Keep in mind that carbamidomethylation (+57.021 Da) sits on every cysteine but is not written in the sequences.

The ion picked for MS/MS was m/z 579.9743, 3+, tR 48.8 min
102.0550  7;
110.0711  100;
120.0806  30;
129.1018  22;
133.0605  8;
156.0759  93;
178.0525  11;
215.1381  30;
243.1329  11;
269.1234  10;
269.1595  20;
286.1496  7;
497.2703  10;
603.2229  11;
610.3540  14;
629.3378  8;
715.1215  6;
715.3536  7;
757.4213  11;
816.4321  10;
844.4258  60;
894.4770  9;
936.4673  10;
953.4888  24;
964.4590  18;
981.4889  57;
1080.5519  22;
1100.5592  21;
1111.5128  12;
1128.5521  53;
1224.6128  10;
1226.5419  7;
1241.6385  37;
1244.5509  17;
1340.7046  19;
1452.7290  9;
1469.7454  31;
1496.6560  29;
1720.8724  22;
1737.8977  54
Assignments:
156.08: y1
269.16: y2
497.27: y4
610.35: y5
757.42: y6
894.48: y7
286.15: b2
629.34: b5
844.43: b7
981.49: b8
1128.55: b9
1241.64: b10
1340.70: b11
1469.75: b12
269.12: b2-NH3
964.46: b8-NH3
1224.61: b10-NH3
1452.73: b12-NH3
102.06: a1
816.43: a7
953.49: a8
1100.56: a9
1737.90: prec
215.14: int EL-CO
243.13: int EL
110.07: imm. H
120.08: imm. F
Top hit: ERPVFTNHFLVELH, secure
Formula: C81H120N22O21 | Monoisotopic mass: 1736.8998 Da | Bonds covered: 9 of 13 | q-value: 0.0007 | Precursor neutral mass: 1736.901 Da | Order taken from the database: E1-R2, P3-F5, T6-N7

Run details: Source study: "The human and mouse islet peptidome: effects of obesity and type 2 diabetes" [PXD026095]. Species listed for the study: Homo sapiens and Mus musculus. These peptides were analyzed without prior protease digestion. Which instrument? Q Exactive.